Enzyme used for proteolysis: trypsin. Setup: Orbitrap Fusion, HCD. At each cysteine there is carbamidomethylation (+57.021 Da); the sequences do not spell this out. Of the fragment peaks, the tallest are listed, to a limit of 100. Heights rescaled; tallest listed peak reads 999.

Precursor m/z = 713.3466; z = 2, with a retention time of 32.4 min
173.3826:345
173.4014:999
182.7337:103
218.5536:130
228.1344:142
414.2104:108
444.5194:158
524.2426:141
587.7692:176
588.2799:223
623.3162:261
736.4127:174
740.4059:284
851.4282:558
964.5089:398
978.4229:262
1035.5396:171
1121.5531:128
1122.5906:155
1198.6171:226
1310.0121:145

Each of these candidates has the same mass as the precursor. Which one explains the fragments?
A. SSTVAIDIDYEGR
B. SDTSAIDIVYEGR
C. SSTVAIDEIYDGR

Which one? B, SDTSAIDIVYEGR. The b and y ion matches total 1 for A, 7 for B and 1 for C.

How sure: confident, 99%
Annotated peaks:
851.43  y7
964.51  y8
623.32  y5
736.41  y6
1035.54  y9
1122.59  y10
524.24  y4